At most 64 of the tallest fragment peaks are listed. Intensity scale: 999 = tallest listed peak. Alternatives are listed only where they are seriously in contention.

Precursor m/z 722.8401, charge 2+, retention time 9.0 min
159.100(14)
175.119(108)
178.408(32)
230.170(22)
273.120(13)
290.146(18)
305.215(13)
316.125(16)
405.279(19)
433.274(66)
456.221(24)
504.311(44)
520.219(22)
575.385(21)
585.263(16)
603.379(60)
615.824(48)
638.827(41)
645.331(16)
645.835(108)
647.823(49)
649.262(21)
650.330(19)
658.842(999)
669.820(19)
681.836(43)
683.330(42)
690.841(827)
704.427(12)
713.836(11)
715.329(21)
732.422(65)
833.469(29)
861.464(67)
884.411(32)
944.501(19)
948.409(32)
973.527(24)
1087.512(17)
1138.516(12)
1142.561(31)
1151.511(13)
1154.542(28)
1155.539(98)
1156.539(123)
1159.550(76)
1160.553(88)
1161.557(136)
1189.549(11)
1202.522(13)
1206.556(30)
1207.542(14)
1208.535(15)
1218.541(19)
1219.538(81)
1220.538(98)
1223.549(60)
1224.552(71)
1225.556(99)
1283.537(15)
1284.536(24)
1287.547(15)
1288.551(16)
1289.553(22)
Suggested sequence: [TMTpro]-QAVEEM[Oxidation]M[Oxidation]DR (strong, 90%)
PTMs: a TMTpro tag on the N-terminus, oxidation on M6 and oxidation on M7
Chemical formula: C51[13C]7H98N14[15N]2O22S2
Matched intensity: 40%
Bonds covered: 7 of 8
Order taken from the database: none
Fragment matches:
175.119  y1
273.120  y2-NH3
290.146  y2
305.215  whole tag
405.279  a1
433.274  b1
504.311  b2
520.219  y4-CH4SO
575.385  a3
603.379  b3
649.262  y5-CH4SO
690.841  prec-CH4SO 2+
704.427  a4
713.836  prec-H2O 2+
732.422  b4
833.469  a5
861.464  b5
944.501  b6-CH4SO
948.409  y8-CH4SO
1138.516  b7-NH3
1155.539  b7
1156.539  b7 M+1

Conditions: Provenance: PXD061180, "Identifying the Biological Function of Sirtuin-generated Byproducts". In terms of species, the sample is from Homo sapiens. The proteins had been digested by trypsin. Instrument: Orbitrap Fusion Lumos, HCD.